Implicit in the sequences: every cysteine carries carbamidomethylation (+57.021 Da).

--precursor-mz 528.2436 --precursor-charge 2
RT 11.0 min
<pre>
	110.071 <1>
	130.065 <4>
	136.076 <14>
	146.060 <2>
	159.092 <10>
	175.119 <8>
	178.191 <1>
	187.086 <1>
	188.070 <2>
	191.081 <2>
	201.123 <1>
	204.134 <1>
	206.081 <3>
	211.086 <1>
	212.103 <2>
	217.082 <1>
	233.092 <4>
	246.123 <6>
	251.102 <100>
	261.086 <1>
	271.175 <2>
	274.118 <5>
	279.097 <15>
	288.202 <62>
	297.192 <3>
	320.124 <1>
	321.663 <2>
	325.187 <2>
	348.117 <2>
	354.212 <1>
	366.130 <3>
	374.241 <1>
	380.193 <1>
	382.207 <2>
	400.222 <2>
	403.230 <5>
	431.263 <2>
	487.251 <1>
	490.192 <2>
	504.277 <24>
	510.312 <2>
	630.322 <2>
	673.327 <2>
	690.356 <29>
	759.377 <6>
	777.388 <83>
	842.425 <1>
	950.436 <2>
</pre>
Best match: DYSWTDIR
Confidence in the match: secure, 99%
Mods: none; Elemental formula: C47H66N12O16; Share of listed intensity explained: 88%; Cleavages seen: 6 of 7; Precursor neutral mass: 1054.473 Da; Order taken from the database: D1-Y2
Ions assigned:
m/z 175.119: y1
m/z 288.202: y2
m/z 403.230: y3
m/z 504.277: y4
m/z 690.356: y5
m/z 777.388: y6
m/z 279.097: b2
m/z 366.130: b3
m/z 271.175: y2-NH3
m/z 487.251: y4-NH3
m/z 673.327: y5-NH3
m/z 759.377: y6-H2O
m/z 380.193: y6-H2O²⁺
m/z 261.086: b2-H2O
m/z 348.117: b3-H2O
m/z 251.102: a2
m/z 217.082: int TD
m/z 246.123: int SW-CO
m/z 274.118: int SW
m/z 490.192: int SWTD
m/z 136.076: imm Y
m/z 159.092: imm W

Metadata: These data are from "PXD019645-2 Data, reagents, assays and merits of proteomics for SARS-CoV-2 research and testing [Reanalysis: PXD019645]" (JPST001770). Protease for the digest: trypsin. Acquisition instrument: Orbitrap Fusion Lumos.